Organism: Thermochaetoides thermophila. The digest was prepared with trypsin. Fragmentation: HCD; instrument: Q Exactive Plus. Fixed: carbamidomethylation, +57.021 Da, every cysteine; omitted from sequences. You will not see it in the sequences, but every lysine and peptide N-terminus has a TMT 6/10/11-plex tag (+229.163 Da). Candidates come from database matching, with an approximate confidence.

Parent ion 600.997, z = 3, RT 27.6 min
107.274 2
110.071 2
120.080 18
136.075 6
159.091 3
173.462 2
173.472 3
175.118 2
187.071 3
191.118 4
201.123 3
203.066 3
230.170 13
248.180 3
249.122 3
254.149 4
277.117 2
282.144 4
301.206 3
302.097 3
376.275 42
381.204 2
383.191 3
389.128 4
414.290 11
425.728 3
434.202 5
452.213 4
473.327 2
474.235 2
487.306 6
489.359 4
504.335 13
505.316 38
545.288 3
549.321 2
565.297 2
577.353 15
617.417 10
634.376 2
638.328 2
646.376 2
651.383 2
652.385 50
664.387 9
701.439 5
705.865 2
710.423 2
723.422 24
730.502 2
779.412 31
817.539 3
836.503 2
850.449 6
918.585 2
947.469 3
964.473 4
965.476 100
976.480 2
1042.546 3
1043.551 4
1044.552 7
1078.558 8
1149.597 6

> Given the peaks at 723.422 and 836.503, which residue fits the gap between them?
A residue mass of 113.084, that of leucine or isoleucine (L/I), matches the observed gap of 113.081.

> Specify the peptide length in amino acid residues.
Peptide length = 12 residues.

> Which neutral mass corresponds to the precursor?
Neutral mass: 1799.969 Da; formula: (m/z − 1.00728) × 3.

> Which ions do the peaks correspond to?
- 120.080: imm F
- 136.075: imm Y
- 187.071: internal DA
- 203.066: internal SD
- 230.170: tag ion
- 249.122: internal FE-CO
- 277.117: internal FE
- 301.206: b1
- 302.097: internal DAD
- 376.275: y1
- 389.128: internal SDAD
- 414.290: b2
- 487.306: y2-H2O
- 505.316: y2
- 577.353: b3
- 634.376: y3-H2O
- 646.376: b4-H2O
- 652.385: y3
- 664.387: b4
- 723.422: y4
- 779.412: b5
- 836.503: y5
- 850.449: b6
- 947.469: b7-H2O
- 965.476: b7
- 1078.558: b8
- 1149.597: b9

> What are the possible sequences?
ALYSDADLAFEK, 99%

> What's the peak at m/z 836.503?
The signal at m/z 836.503 is annotated y5: the last 5 residues (LAFEK), charge 1+.

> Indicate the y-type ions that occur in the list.
y1, y2, y3, y4 and y5.

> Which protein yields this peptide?
Clustered mitochondria protein homolog (CLU1, G0S6Y4, Chaetomium thermophilum), residues 813 to 824.

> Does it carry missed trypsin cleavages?
No.